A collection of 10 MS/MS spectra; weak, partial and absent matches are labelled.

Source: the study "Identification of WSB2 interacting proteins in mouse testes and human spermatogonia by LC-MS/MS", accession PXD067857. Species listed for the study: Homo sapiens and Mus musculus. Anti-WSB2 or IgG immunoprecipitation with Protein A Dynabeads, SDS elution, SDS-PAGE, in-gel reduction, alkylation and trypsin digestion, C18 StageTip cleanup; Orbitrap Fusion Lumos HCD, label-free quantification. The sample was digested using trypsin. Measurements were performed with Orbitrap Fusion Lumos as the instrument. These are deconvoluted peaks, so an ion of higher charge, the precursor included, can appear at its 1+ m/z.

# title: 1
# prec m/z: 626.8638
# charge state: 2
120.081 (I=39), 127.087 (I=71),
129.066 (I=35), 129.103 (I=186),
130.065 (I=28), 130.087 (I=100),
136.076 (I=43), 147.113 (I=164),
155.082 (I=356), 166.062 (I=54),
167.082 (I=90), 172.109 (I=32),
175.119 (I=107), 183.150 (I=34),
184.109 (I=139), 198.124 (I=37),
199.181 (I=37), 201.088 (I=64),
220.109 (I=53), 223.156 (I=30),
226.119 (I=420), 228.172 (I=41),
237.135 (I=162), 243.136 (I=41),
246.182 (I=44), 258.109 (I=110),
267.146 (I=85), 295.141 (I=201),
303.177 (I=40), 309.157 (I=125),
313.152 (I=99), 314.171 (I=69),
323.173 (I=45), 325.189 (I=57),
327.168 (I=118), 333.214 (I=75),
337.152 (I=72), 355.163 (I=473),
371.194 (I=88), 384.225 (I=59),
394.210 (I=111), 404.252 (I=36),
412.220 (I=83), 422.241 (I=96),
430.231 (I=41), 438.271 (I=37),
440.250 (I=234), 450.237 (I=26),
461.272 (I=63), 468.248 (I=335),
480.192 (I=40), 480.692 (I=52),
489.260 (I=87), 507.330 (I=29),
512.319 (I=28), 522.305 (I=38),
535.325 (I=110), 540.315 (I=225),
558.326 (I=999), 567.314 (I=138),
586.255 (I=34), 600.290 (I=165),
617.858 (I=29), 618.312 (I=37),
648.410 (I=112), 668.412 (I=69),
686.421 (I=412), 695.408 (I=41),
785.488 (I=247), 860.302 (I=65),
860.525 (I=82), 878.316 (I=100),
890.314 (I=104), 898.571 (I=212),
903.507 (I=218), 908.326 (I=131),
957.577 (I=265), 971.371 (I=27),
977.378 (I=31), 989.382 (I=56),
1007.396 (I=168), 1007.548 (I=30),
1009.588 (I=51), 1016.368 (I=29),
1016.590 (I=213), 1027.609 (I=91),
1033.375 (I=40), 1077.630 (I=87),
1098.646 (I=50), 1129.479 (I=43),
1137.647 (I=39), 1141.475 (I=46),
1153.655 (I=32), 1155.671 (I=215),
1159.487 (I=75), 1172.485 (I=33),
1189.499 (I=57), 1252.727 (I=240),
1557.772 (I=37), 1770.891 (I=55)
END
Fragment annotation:
y1 147.113
y2 246.182
y3 333.214
y4 404.252
y5 461.272
y6 558.326
y7 686.421
y8 785.488
y9 898.571
y10 1027.609
y11 1098.646
y12 1155.671
b2 155.082
b3 226.119
b4 355.163
b5 468.248
b6 567.314
b7 695.408
b11 1007.548
y1-H2O 129.103
y1-NH3 130.087
y2-H2O 228.172
y6-H2O 540.315
y7-H2O 668.412
b4-H2O 337.152
b5-H2O 450.237
a2 127.087
a3 198.124
a4 327.168
a5 440.250
precursor-H2O++ 617.858
precursor 1252.727
internal GA 129.066
internal AE 201.088
internal EL 243.136
internal GAE 258.109
internal PGAS 313.152
internal AEL 314.171
internal GAEL 371.194
internal PGASV 412.220
Candidates, best first:
* PGAELVKPGASVK (confidence 0.99)
Formula: C56H97N15O17; Observed mass: 1251.713 Da; Cleavage: one end was not made by the enzyme

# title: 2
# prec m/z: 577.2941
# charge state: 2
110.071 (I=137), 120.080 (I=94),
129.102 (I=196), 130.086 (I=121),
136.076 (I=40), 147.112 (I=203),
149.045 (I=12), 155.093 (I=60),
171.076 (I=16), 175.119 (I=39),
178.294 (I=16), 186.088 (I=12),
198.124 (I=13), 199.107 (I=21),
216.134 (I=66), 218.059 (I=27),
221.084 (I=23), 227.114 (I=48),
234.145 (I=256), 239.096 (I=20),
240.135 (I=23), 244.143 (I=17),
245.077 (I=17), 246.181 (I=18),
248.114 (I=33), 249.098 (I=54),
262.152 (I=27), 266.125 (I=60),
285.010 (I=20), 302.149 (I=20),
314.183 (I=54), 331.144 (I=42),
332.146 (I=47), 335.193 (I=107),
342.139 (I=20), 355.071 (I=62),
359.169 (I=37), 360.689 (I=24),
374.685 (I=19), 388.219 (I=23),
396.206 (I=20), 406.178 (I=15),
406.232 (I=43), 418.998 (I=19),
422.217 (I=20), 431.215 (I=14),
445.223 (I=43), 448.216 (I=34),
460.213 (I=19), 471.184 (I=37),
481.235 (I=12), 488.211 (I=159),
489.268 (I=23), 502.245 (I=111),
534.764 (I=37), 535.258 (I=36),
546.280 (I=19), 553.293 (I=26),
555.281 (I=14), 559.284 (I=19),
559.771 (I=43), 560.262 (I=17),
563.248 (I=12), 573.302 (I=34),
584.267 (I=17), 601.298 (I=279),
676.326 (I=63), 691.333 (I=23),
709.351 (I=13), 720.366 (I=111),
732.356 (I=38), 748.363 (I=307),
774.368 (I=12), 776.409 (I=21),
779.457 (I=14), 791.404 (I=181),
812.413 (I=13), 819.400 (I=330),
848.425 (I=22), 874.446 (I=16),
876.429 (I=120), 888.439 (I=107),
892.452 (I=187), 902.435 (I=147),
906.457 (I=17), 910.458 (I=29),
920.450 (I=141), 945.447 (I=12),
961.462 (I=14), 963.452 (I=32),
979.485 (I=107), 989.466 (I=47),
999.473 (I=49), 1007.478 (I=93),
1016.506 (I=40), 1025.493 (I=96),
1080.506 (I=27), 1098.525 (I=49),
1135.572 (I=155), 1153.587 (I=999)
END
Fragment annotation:
y1 147.112
y2 234.145
y3 335.193
y4 406.232
y5 553.293
y8 910.458
b2 244.143
b3 359.169
b4 488.211
b5 601.298
b6 748.363
b6++ 374.685
b7 819.400
b8 920.450
b9 1007.478
y1-H2O 129.102
y1-NH3 130.086
y2-H2O 216.134
y4-H2O 388.219
y8-H2O 892.452
b2-NH3 227.114
b3-NH3 342.139
b4-NH3 471.184
b5-NH3 584.267
b8-H2O 902.435
b9-H2O 989.466
a4 460.213
a5 573.302
a6 720.366
a7 791.404
a9 979.485
precursor 1153.587
internal DE 245.077
F immonium 120.080
Candidates, best first:
* SRDEIFATSK (confidence 0.99)
Formula: C49H80N14O18; Source protein: Myosin-11 (Myh11, O08638); Taxon: Mus musculus; Observed mass: 1152.574 Da; Cleavage: one end was not made by the enzyme

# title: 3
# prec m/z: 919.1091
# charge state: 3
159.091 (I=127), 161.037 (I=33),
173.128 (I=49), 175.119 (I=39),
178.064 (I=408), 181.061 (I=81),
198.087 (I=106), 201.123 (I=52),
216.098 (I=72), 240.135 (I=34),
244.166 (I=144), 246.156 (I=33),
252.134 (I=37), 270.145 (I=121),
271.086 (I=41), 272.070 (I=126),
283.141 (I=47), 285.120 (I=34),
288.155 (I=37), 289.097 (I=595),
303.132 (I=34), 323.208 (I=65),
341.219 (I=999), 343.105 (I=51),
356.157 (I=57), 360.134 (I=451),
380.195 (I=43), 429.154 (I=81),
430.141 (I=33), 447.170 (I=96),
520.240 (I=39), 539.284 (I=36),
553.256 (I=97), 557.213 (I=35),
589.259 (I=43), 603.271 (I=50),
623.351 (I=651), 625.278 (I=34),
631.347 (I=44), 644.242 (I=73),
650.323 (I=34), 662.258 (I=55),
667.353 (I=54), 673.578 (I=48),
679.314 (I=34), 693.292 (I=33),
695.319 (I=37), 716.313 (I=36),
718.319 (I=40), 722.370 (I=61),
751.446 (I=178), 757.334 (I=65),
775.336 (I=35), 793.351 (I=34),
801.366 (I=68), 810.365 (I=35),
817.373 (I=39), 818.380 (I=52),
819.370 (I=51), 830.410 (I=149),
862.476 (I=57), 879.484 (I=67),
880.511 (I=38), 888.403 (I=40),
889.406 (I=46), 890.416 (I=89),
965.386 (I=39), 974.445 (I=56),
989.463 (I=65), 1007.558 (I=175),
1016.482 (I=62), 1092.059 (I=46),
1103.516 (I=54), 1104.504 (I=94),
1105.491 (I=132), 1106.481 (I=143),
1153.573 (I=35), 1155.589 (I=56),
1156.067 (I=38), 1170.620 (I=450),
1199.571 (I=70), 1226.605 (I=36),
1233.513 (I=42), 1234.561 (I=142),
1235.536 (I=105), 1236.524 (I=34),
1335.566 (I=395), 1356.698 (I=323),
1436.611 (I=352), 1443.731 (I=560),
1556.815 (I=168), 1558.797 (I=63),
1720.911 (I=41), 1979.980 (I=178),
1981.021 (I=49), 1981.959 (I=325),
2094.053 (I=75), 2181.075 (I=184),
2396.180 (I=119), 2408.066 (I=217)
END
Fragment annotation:
y2 244.166
y3 341.219
y6 623.351
y7 751.446
y9 1007.558
y10 1170.620
y11 1356.698
y12 1443.731
y12++ 722.370
y13 1556.815
b2 289.097
y3-H2O 323.208
y8-NH3 862.476
b2-H2O 271.086
b2-NH3 272.070
b18-NH3++ 1106.481
internal SI-CO 173.128
internal SQ-H2O 198.087
internal SI 201.123
internal SQ 216.098
internal PGQ 283.141
W immonium 159.091
Candidates, best first:
* C[Carbamidomethyl]QTSQSIDDYLSWYQQKPGQPPK picked at isotope +1 (confidence 0.85)
Formula: C121H180N32O40S; Observed mass: 2754.305 Da (M+1 peak)

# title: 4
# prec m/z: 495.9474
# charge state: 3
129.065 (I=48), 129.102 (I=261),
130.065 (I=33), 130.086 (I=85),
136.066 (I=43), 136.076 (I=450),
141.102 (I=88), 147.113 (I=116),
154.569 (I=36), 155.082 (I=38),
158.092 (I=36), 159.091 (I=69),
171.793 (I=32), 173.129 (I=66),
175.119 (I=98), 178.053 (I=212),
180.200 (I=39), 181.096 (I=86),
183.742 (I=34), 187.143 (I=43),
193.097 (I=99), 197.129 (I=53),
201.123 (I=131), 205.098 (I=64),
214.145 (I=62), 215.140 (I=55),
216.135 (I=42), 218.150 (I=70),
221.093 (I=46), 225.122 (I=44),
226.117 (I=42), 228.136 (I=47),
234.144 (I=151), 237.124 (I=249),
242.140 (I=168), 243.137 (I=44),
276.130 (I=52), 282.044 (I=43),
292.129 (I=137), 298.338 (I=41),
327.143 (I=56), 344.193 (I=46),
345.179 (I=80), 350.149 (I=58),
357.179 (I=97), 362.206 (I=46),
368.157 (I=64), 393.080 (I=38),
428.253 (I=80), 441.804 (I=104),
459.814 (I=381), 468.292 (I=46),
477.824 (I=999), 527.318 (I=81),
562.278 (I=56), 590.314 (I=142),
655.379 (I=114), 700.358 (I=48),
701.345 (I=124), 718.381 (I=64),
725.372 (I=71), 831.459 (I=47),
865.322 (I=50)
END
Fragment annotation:
y1 147.113
y2 234.144
y3 362.206
y5 590.314
y6 718.381
y7 831.459
b3 428.253
b4 527.318
b5 655.379
y1-H2O 129.102
y1-NH3 130.086
y2-H2O 216.135
y3-H2O 344.193
y3-NH3 345.179
y6-H2O 700.358
y6-NH3 701.345
Candidates, best first:
* KLE[Carbamidomethyl]VQLQDLQSK (confidence 0.45)
* K[Carbamidomethyl]LEVQLQDLQSK (confidence 0.25)
The peaks do not settle the modification site.
Observed mass: 1484.820 Da

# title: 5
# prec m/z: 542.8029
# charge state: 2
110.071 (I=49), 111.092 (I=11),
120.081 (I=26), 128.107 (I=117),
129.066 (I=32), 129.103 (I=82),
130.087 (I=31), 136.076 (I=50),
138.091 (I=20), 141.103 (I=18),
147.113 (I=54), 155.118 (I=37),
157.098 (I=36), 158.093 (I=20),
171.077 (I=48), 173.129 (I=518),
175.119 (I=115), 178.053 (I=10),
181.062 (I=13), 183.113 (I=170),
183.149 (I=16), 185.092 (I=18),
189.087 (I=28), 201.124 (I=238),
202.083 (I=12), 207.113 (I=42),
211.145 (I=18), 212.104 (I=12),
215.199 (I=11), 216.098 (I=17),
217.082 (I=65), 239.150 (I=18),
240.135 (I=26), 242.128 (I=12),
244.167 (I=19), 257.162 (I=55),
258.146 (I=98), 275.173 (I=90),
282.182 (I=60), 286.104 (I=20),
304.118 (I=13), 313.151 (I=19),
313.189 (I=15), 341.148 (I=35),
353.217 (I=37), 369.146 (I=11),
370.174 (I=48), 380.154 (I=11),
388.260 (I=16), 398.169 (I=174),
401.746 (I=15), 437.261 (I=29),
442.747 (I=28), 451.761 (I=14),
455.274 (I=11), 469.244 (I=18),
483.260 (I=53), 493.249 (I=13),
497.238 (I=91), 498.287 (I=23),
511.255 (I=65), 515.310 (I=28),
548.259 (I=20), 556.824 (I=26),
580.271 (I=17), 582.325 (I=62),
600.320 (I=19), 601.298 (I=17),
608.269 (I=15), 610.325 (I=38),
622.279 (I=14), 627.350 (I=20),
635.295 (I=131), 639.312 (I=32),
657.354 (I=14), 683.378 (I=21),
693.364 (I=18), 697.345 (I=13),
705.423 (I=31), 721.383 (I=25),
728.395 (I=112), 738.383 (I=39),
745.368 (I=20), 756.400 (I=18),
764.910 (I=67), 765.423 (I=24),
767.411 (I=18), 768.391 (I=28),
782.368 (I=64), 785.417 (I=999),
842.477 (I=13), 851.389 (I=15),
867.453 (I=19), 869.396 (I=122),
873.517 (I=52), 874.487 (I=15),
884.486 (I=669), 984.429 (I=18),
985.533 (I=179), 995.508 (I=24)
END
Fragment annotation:
y1 147.113
y2 275.173
y3 388.260
y6 728.395
y7 785.417
y8 884.486
y8++ 442.747
y9 985.533
b2 201.124
b6 582.325
y1-H2O 129.103
y1-NH3 130.087
y2-H2O 257.162
y2-NH3 258.146
y7-H2O 767.411
y7-NH3 768.391
y8-NH3 867.453
b2-H2O 183.113
b3-H2O 282.182
a2 173.129
internal VG 157.098
internal KD[Dehydrated]D 341.148
internal GKD[Dehydrated]D 398.169
Candidates, best first:
* VTVGKD[Dehydrated]DIQK (confidence 0.60)
* VTVGKDD[Dehydrated]IQK (confidence 0.25)
The peaks do not settle the modification site.
Observed mass: 1083.591 Da

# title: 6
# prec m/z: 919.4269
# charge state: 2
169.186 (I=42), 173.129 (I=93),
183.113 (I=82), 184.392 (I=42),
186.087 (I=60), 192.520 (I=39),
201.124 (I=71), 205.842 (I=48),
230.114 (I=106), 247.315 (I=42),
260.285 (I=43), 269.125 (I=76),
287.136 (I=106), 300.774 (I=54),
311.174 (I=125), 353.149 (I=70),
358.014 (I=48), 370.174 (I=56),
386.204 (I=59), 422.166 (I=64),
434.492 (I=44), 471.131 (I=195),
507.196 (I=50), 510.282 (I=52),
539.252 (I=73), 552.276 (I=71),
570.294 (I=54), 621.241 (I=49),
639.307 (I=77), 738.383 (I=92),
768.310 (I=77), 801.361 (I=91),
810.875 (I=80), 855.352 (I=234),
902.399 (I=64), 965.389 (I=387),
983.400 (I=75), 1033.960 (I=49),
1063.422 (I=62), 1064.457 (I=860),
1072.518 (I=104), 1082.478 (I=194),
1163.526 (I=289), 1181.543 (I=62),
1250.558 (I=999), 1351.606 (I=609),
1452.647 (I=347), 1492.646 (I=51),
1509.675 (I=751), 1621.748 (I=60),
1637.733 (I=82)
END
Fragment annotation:
y4 507.196
y5 621.241
y6 768.310
y8 983.400
y9 1082.478
y10 1181.543
y11 1250.558
y12 1351.606
y13 1452.647
y14 1509.675
y15 1637.733
b2 201.124
b4 386.204
y8-H2O 965.389
y9-H2O 1064.457
y10-H2O 1163.526
y14-NH3 1492.646
b2-H2O 183.113
b3-H2O 311.174
b6-H2O 570.294
b7-H2O 639.307
b8-H2O 738.383
a2 173.129
internal QG 186.087
internal TQ 230.114
internal TQG-H2O 269.125
internal TQG 287.136
Candidates, best first:
* VTQGTTS[Dehydrated]VVQSFNRGDC[Carbamidomethyl] (confidence 0.75)
Observed mass: 1836.839 Da

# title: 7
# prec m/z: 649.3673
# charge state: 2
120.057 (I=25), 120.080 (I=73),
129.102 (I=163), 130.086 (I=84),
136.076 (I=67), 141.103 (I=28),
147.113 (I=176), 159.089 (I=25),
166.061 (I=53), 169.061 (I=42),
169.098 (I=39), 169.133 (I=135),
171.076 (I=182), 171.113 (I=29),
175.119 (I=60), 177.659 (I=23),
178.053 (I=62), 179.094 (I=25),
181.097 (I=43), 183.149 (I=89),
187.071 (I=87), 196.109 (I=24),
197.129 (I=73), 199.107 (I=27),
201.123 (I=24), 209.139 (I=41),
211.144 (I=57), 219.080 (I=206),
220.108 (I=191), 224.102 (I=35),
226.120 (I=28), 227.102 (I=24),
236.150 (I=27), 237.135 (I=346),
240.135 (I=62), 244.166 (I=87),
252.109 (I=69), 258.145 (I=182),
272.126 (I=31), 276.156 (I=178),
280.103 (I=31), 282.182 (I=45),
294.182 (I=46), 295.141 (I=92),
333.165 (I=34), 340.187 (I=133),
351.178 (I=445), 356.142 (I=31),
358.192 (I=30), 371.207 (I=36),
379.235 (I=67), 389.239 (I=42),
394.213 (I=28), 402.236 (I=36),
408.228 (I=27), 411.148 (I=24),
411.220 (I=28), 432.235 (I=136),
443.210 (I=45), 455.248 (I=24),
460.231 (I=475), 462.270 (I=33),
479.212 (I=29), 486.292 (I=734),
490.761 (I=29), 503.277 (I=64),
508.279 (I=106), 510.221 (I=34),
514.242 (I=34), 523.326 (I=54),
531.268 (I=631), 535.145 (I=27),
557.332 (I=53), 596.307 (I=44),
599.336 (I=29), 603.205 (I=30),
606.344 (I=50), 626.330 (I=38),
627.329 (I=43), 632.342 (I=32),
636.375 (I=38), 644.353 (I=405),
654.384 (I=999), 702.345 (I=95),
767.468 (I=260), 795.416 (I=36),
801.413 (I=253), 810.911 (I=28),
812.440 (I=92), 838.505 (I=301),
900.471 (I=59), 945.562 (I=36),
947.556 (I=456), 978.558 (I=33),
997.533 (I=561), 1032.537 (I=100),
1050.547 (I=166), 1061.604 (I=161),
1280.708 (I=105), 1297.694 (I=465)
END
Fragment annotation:
y1 147.113
y3 389.239
y4 486.292
y5 557.332
y6 654.384
y7 767.468
b4 531.268
b5 644.353
b6++ 371.207
b7 812.440
b8++ 455.248
y1-H2O 129.102
y1-NH3 130.086
y6-H2O 636.375
b4-NH3 514.242
b5-NH3 627.329
b7-NH3 795.416
a4 503.277
internal LPA 282.182
internal PEL 340.187
internal LPAP 379.235
internal APEL 411.220
internal PAPEL 508.279
Candidates, best first:
* C[Carbamidomethyl]TIRLPAPELK (confidence 0.65)
* C[Carbamidomethyl]TIRLPAPLEK (confidence 0.30)
The peaks leave doubt about the order of one residue pair.
Observed mass: 1296.720 Da

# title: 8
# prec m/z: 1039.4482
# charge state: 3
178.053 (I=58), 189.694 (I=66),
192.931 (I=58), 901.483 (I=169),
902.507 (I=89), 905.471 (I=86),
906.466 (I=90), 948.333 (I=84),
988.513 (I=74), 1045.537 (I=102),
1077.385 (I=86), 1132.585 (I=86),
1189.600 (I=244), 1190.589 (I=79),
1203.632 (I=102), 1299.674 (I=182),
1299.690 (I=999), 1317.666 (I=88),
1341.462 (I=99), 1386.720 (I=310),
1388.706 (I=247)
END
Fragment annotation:
y8 901.483
y9 988.513
y10 1045.537
y11 1132.585
y12 1189.600
y13 1317.666
y14 1388.706
b8 948.333
b9 1077.385
b11 1341.462
Candidates, best first:
* SDEYNSHDEYTC[Carbamidomethyl]QVAQGSGSPVVQS[Dehydrated]FSR (confidence 0.20)
* SDEYNSHDEYTC[Carbamidomethyl]QVAQGSGSPVVQSFS[Dehydrated]R (confidence 0.20)
The peaks do not settle the modification site.
Observed mass: 3115.323 Da

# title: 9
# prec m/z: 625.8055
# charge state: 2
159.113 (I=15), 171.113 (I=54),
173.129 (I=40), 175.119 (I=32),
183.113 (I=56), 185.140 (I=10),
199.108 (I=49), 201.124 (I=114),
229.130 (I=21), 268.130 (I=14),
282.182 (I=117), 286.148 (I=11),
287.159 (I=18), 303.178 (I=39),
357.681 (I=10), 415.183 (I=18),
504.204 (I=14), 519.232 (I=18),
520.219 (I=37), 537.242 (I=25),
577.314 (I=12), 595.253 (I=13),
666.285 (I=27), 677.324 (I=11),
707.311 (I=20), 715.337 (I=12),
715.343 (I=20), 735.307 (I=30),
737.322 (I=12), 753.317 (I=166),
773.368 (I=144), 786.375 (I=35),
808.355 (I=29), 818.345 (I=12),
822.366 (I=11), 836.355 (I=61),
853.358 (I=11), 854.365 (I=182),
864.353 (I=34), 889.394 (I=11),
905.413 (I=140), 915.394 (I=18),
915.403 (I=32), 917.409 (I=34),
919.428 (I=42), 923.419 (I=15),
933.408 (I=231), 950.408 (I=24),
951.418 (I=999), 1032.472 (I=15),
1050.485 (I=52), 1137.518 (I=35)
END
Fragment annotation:
y4 519.232
y6 735.307
b2-NH3 199.108
b7-NH3++ 357.681
Candidates, best first:
* KSKNGSEEQDK picked at isotope +1 (confidence 0.45)
* LSSGGGGSSETVGR (confidence 0.10)
Another sequence also explains some of the peaks.
Observed mass: 1249.596 Da (M+1 peak)

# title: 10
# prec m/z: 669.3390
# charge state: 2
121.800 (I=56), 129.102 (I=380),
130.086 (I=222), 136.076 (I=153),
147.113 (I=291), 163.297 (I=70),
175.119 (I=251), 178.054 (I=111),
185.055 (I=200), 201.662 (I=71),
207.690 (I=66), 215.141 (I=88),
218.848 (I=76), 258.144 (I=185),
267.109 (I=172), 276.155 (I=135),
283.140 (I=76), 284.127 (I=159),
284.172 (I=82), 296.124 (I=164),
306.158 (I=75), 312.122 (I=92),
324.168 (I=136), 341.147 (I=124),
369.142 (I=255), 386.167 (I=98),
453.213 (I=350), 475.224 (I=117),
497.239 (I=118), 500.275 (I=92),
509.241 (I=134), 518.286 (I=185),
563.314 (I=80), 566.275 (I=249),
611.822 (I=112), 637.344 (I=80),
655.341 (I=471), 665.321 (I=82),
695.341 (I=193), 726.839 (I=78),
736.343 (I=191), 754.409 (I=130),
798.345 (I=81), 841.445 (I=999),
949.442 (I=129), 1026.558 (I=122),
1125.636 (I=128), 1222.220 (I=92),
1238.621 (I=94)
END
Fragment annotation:
y1 147.113
y2 276.155
y4 518.286
y5 655.341
y6 754.409
y7 841.445
y9 1026.558
y10 1125.636
y10++ 563.314
y11++ 611.822
b3 312.122
b4 369.142
b5 497.239
b9 949.442
b9++ 475.224
y1-H2O 129.102
y1-NH3 130.086
y2-H2O 258.144
y4-H2O 500.275
b7-H2O 665.321
a2 185.055
a3 284.127
a4 341.147
internal HE 267.109
internal SVH-H2O 306.158
internal SVH 324.168
internal SVHE 453.213
internal HELE 509.241
Candidates, best first:
* DD[Dehydrated]VGKSVHELEK (confidence 0.70)
* D[Dehydrated]DVGKSVHELEK (confidence 0.20)
The peaks do not settle the modification site.
Observed mass: 1336.663 Da